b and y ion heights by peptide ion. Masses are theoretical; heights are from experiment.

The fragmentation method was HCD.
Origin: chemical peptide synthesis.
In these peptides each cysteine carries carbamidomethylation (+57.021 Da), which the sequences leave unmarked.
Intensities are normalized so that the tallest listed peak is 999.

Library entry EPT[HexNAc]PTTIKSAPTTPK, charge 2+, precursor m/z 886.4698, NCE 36
147.113 200 y1
244.166 999 y2
345.213 60 y3
446.261 569 y4
543.314 450 y5
572.832 60 y11 2+
614.351 80 y6
621.359 500 y12 2+
701.383 330 y7
829.478 400 y8
942.562 60 y9
1043.609 80 y10
1144.657 80 y11
1241.710 400 y12

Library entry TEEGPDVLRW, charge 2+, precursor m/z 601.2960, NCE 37
205.097 40 y1
231.098 769 b2
360.140 60 b3
361.198 190 y2
393.219 150 y6 2+
417.162 10 b4
421.730 20 y7 2+
474.282 360 y3
573.351 559 y4
688.378 260 y5
785.430 589 y6
842.452 999 y7
971.495 839 y8
997.495 10 b9
1100.537 50 y9

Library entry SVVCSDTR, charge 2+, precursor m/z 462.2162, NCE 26
175.119 20 y1
187.108 549 b2
276.167 300 y2
286.176 80 b3
319.632 50 y5 2+
369.166 360 y6 2+
391.194 30 y3
418.700 10 y7 2+
478.226 300 y4
638.256 749 y5
737.325 999 y6

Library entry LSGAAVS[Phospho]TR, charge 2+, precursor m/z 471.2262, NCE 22
175.119 20 y1
201.123 669 b2
258.145 100 b3
276.167 100 y2
307.139 30 y5 2+
329.182 210 b4
342.657 20 y6 2+
371.168 120 y7 2+
400.219 120 b5
414.684 170 y8 2+
443.165 210 y3
499.287 60 b6
542.233 190 y4
613.271 440 y5
684.308 120 y6
741.329 999 y7
828.361 579 y8

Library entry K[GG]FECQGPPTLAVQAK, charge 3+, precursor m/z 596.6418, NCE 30
147.113 70 y1
218.150 70 y2
340.147 30 b4 2+
346.208 100 y3
390.214 100 b2
404.176 70 b5 2+
414.253 110 y8 2+
432.687 110 b6 2+
445.277 120 y4
462.779 739 y9 2+
481.213 20 b7 2+
516.314 250 y5
519.256 130 b3
529.740 10 b8 2+
580.264 20 b9 2+
629.398 200 y6
679.287 90 b4
730.446 200 y7
807.345 80 b5
827.499 999 y8
864.367 589 b6
924.551 210 y9
961.420 10 b7
981.573 120 y10

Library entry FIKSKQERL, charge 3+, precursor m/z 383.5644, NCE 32
132.102 10 y1
261.160 20 b2
288.203 100 y2
337.203 50 y5 2+
380.719 80 y6 2+
417.246 190 y3
444.767 589 y7 2+
476.287 20 b4
501.309 150 y8 2+
545.304 390 y4
673.399 240 y5
760.431 999 y6
888.526 70 y7

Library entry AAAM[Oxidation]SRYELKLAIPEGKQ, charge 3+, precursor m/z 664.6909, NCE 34
143.081 140 b2
147.076 360 y1
214.119 80 b3
275.171 90 y2
279.648 40 y5 2+
332.193 230 y3
361.154 20 b4
448.700 40 b8 2+
461.235 50 y4
492.298 20 y9 2+
505.242 20 b9 2+
558.288 999 y5
569.290 40 b10 2+
604.287 40 b6
625.832 200 b11 2+
661.350 180 b12 2+
671.372 130 y6
717.892 40 b13 2+
742.409 100 y7
767.350 20 b7
855.493 90 y8
859.451 10 b16 2+
896.393 230 b8
923.498 20 b17 2+
925.496 20 y16 2+
983.588 10 y9
1009.477 290 b9
1137.572 60 b10
1321.693 20 b12
1434.777 40 b13

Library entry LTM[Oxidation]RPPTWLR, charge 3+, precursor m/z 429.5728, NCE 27
175.119 50 y1
215.139 70 b2
288.203 20 y2
308.168 10 b5 2+
385.221 20 y6 2+
463.272 70 y7 2+
474.282 50 y3
518.276 20 b4
536.790 569 y8 2+
575.330 20 y4
587.313 999 y9 2+
672.383 20 y5
769.436 60 y6

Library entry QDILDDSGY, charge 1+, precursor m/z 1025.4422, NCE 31
239.103 80 y2
244.093 729 b2
326.135 90 y3
357.177 999 b3
470.261 90 b4
556.189 50 y5
585.288 70 b5
669.273 70 y6
700.315 80 b6

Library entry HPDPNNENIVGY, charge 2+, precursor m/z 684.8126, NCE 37
182.081 599 y1
235.119 300 b2
239.103 519 y2
338.146 60 b6 2+
338.171 40 y3
350.146 310 b3
402.667 120 b7 2+
447.199 50 b4
459.689 30 b8 2+
516.231 80 b9 2+
561.242 230 b5
675.284 330 b6
804.327 380 b7
918.370 999 b8
1031.454 270 b9
1130.522 30 b10

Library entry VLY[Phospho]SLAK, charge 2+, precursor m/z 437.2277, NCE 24
147.113 50 y1
213.160 180 b2
218.150 50 y2
331.234 10 y3
387.694 150 y6 2+
418.266 50 y4
456.189 30 b3
543.221 10 b4
656.305 10 b5
661.296 999 y5
774.380 569 y6

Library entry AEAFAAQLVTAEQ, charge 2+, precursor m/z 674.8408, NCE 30
147.076 999 y1
201.087 320 b2
272.124 270 b3
276.119 240 y2
347.156 100 y3
419.193 110 b4
448.204 250 y4
490.230 130 b5
547.272 100 y5
561.267 130 b6
660.356 90 y6
689.325 120 b7
788.415 30 y7
802.409 200 b8
859.452 20 y8
901.478 70 b9
1002.525 30 b10

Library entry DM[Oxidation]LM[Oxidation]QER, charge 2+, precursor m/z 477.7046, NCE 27
175.119 150 y1
263.070 480 b2
304.162 90 y2
346.673 110 y5 2+
376.154 120 b3
420.191 90 y6 2+
432.220 270 y3
523.189 40 b4
579.255 549 y4
692.340 999 y5